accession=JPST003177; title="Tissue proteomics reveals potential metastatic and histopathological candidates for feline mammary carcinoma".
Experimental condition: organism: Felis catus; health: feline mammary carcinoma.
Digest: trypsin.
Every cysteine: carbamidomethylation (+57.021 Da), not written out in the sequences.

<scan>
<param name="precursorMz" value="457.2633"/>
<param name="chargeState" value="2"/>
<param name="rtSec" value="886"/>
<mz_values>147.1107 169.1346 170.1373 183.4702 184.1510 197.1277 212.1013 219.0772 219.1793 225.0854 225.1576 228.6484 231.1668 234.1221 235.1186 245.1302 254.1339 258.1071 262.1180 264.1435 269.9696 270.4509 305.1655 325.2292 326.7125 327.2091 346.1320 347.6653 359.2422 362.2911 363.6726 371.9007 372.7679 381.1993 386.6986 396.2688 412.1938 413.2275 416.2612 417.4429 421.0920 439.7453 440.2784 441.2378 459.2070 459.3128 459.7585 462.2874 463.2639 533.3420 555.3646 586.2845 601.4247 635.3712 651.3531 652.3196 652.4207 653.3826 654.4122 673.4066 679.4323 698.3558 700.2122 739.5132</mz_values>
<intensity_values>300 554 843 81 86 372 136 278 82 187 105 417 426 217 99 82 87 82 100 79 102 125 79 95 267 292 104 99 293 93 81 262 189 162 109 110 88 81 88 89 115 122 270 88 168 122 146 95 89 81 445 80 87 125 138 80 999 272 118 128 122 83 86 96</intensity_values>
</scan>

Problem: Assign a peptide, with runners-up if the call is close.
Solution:
#1 GGFPVPLAR (prob. 0.90)

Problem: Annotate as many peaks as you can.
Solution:
652.4207 y6
555.3646 y5
228.6484 y4++
359.2422 y3
326.7125 y6++
234.1221 a3
262.1180 b3

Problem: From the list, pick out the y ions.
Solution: y3, y4, y5 and y6.

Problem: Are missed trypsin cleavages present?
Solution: No missed cleavages.

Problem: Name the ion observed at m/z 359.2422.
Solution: The m/z 359.2422 peak is y3, meaning the last 3 residues (LAR), charge 1+.